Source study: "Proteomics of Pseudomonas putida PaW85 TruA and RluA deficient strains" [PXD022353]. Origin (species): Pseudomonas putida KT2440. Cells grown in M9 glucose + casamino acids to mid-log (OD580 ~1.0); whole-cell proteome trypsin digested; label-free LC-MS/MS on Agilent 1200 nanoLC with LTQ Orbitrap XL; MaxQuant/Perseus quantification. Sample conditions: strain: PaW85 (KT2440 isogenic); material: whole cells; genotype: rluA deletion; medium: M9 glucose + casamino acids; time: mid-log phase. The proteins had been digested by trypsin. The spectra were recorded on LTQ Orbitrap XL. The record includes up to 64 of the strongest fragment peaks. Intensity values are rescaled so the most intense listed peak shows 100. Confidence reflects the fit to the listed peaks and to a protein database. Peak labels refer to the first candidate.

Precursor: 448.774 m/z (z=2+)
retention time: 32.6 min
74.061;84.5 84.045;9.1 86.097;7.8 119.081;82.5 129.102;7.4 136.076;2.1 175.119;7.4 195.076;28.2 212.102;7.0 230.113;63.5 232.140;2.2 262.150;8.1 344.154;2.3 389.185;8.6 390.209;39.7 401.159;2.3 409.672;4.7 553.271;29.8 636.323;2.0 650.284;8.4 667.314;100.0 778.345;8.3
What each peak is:
175.119,y1
262.150,y2
390.209,y3
84.045,Imm-Q-17
86.097,Imm-L/I
First choice: KHKIQSR - 0.90
PTMs: none; Monoisotopic mass: 895.5352 Da; Bonds covered: 3 of 6; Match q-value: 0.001; Measured neutral mass: 895.533 Da; Residues the ladder does not order: K1-I4